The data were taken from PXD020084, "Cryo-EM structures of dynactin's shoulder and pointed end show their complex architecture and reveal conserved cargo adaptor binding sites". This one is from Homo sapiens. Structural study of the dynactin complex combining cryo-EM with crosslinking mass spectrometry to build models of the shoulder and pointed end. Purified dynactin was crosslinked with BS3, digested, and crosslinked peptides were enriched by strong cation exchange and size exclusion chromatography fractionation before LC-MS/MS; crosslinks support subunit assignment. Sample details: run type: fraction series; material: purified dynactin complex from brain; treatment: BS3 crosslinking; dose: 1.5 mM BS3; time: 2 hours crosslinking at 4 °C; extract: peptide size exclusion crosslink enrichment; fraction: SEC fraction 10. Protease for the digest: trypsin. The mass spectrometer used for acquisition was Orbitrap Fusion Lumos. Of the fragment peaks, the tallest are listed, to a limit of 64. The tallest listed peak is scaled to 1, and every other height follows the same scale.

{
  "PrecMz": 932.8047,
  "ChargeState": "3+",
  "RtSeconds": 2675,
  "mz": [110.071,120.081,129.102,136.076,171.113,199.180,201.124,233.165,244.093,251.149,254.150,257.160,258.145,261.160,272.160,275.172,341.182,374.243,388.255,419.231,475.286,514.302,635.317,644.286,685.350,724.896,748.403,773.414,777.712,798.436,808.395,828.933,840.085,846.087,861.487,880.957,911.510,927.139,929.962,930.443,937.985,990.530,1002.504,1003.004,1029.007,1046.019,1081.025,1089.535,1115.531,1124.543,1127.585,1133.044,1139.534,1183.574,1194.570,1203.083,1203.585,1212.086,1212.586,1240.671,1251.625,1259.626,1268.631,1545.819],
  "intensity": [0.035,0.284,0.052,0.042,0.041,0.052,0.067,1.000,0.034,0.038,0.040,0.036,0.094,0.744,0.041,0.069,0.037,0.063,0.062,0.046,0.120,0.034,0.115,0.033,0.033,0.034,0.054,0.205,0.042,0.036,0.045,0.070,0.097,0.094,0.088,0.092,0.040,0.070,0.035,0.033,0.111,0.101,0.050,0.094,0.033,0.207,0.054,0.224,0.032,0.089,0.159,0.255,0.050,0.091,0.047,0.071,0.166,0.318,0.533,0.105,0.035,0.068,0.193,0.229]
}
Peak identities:
* 110.071 = imm. H
* 120.081 = imm. F
* 129.102 = y1-H2O
* 171.113 = internal LG
* 201.124 = internal SL
* 233.165 = a2
* 244.093 = internal EN
* 251.149 = internal HL
* 254.150 = internal LGT-H2O
* 257.160 = y2-H2O
* 258.145 = y2-NH3
* 261.160 = b2
* 272.160 = internal LGT
* 275.172 = y2
* 374.243 = b3
* 388.255 = y3
* 475.286 = y4
* 514.302 = b5-H2O
* 635.317 = y5
* 748.403 = y6
* 773.414 = y13 2+
* 808.395 = y22 3+
* 828.933 = y14-NH3 2+
* 846.087 = y23 3+
* 861.487 = y7
* 880.957 = y15 2+
* 937.985 = y16 2+
* 990.530 = y8
* 1002.504 = y17 2+
* 1003.004 = y17 2+ M+1
* 1046.019 = y18 2+
* 1081.025 = y19-NH3 2+
* 1089.535 = y19 2+
* 1124.543 = y20-NH3 2+
* 1127.585 = y9
* 1133.044 = y20 2+
* 1183.574 = y21 2+
* 1203.083 = y22-H2O 2+
* 1203.585 = y22-H2O 2+ M+1
* 1212.086 = y22 2+
* 1212.586 = y22 2+ M+1
* 1240.671 = y10
* 1259.626 = y23-H2O 2+
* 1268.631 = y23 2+
* 1545.819 = y13
Top hit: FLLGTSSSENSQPAHLHELLC[+57.0215]SLQK, secure, 99%
Monoisotopic mass: 2795.3912 Da; Precursor mass error: +0.4 ppm; From protein: Probable E3 ubiquitin-protein ligase HERC1 (HERC1, Q15751); Taxon: Homo sapiens; Order taken from the database: F1-L2, S11-Q12, P13-H15, Q24-K25